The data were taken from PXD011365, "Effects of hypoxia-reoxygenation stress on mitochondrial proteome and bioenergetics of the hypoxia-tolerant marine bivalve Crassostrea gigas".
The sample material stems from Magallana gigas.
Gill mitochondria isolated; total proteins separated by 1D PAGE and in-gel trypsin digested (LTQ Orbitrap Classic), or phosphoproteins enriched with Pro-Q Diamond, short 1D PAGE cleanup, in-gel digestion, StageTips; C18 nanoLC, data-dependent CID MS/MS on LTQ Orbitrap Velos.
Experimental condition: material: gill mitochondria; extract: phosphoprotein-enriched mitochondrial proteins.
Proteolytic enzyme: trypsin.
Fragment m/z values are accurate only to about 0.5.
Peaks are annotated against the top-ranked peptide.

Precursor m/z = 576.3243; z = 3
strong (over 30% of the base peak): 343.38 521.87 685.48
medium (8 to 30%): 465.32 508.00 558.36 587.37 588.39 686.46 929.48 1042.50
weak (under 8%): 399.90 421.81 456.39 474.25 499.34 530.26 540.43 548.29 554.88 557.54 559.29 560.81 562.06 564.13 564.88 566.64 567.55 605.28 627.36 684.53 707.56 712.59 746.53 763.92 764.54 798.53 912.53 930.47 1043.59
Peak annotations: y_6 (588.39), y_7 +P (685.48), y_7^2+ (343.38), y_8 +L (798.53), y_8^2+ (399.90), y_9 +N (912.53), y_12^2+ +LPM (627.36), y_13^2+ +C(+57.02) (707.56), y_14^2+ +I (763.92), b_4 (474.25), b_5 +L (587.37), b_6 +P (684.53), b_8 +MN (929.48), b_8^2+ (465.32), b_9 +L (1042.50), b_9^2+ (521.87), b_14-18^2+ (746.53), y_7 isotope (686.46), b_8 isotope (930.47)
Assignment: SLIC(+57.02)LPMNLPGITVAK (0.99)
Formula: C77H135N19O21S2
Mass error: -0.6 ppm
Bonds covered: 9 of 15
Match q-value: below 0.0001
Neutral mass: 1725.951 Da
Residues the ladder does not order: S1-L2, G11-K16